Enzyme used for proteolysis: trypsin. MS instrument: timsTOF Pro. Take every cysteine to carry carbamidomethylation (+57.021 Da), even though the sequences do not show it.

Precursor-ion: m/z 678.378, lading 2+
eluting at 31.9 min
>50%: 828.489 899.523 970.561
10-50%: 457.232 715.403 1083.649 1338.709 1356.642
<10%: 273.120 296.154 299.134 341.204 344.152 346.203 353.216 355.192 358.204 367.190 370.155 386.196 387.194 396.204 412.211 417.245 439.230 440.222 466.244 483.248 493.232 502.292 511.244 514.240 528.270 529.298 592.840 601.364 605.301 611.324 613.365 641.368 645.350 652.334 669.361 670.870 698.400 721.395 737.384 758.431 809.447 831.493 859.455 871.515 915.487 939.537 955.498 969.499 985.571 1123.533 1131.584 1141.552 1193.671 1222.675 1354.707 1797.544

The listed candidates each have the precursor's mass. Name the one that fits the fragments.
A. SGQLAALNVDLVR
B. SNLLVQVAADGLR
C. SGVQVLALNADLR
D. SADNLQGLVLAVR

A = SGQLAALNVDLVR.

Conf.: 99%
Ions assigned: 502.292 [y4], 601.364 [y5], 715.403 [y6], 358.204 [y6 2+], 828.489 [y7], 899.523 [y8], 970.561 [y9], 1083.649 [y10], 273.120 [b3], 386.196 [b4], 457.232 [b5], 528.270 [b6], 641.368 [b7], 969.499 [b10], 1193.671 [y11-H2O], 439.230 [b5-H2O], 440.222 [b5-NH3], 511.244 [b6-NH3], 737.384 [b8-H2O], 613.365 [a7]